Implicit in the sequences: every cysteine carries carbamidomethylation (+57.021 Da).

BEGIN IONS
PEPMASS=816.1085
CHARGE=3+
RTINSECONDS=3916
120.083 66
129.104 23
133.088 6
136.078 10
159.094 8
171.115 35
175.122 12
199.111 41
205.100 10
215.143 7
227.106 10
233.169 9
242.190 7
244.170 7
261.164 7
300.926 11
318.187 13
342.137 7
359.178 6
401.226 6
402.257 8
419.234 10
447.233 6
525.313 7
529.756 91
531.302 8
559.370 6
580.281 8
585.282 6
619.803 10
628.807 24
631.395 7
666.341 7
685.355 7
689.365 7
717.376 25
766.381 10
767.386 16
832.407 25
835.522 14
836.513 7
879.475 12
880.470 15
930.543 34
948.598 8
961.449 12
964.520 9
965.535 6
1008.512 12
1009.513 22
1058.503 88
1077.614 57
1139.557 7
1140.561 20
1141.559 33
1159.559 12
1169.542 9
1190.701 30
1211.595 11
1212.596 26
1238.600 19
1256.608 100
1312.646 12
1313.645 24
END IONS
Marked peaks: 175.12: y1 +R, 402.26: y3 +NL, 531.30: y4 +E, 717.38: y5 +W, 832.41: y6 +D, 961.45: y7 +E, 1058.50: y8 +P, 529.76: y8++, 1159.56: y9 +T, 580.28: y9++, 1256.61: y10 +P, 628.81: y10++, 685.36: y11++ +I, 242.19: b2 +IK, 631.40: b5 +ELF, 930.54: b8 +EGI, 1077.61: b9 +F, 1190.70: b10 +I, 1238.60: y10-H2O, 619.80: y10-H2O++, 171.12: internal GI, 199.11: internal PT, 227.11: internal PE, 233.17: internal LF-CO, 261.16: internal LF, 342.14: internal PED, 447.23: internal LFEG, 120.08: immonium F, 159.09: immonium W
First choice: IKELFEGIFIPTPEDWENLR [confident, 99%]
Modifications: none
Precursor error: +18.6 ppm
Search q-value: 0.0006
Another precursor seems to contribute: FGITAMEITDEVFR, charge 2, m/z 814.91; its peaks: 205.10: b2, 318.19: b3, 419.23: b4, 766.38: y6, 879.48: y7, 1008.51: y8, 1139.56: y9

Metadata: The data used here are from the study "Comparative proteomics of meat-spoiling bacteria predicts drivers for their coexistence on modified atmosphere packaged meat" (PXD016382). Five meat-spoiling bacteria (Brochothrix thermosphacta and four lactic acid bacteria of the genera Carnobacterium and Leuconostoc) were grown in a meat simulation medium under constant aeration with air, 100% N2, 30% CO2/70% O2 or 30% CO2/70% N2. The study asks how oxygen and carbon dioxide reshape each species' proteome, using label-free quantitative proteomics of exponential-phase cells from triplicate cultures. Recorded for this sample: material: bacterial cells; medium: meat simulation medium; time: exponential growth phase. Digest: trypsin. The measurements used Q Exactive HF-X as the mass spectrometer and HCD for fragmentation.